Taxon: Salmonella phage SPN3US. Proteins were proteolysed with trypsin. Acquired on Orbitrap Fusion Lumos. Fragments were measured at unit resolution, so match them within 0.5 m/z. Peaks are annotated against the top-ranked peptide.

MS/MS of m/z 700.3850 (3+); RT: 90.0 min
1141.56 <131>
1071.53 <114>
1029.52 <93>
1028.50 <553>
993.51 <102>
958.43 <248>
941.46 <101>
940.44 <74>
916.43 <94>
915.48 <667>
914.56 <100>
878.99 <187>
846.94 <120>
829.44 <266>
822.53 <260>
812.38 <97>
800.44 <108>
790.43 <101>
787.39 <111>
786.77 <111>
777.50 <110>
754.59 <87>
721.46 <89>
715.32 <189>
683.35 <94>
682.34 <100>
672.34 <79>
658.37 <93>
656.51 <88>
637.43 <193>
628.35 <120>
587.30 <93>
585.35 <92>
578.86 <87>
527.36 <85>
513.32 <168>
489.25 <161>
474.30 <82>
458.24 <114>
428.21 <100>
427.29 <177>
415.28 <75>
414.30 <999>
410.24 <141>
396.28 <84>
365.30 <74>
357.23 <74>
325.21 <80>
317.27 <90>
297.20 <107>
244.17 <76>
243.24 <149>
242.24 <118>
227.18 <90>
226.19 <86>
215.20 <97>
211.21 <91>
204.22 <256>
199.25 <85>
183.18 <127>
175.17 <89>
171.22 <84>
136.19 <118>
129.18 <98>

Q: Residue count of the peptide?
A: 19 amino acid residues.

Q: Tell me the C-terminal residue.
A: It is lysine (K).

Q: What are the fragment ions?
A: 204.22 -> y2 | 317.27 -> y3 | 414.30 -> y4 | 513.32 -> y5 | 628.35 -> y6 | 715.32 -> y7 | 829.44 -> y8 | 958.43 -> y9 | 1071.53 -> y10 | 427.29 -> b4 | 637.43 -> b6 | 800.44 -> b7 | 915.48 -> b8 | 458.24 -> b8^2 | 1028.50 -> b9 | 1141.56 -> b10 | 396.28 -> y4-H2O | 812.38 -> y8-NH3 | 940.44 -> y9-H2O | 941.46 -> y9-NH3 | 410.24 -> b4-NH3 | 136.19 -> imm. Y | 916.43 -> b8 13C | 1029.52 -> b9 13C

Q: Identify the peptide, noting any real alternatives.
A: KGLQPLYDILENSDVPIGK, 99%

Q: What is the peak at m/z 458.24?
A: The peak at m/z 458.24 is the ion b8^2, which here means the first 8 residues (KGLQPLYD), charge 2+.

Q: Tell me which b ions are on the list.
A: b4, b6, b7, b8, b9 and b10.

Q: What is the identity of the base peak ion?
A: Assignment for m/z 414.30: y4, i.e. the last 4 residues (PIGK), charge 1+.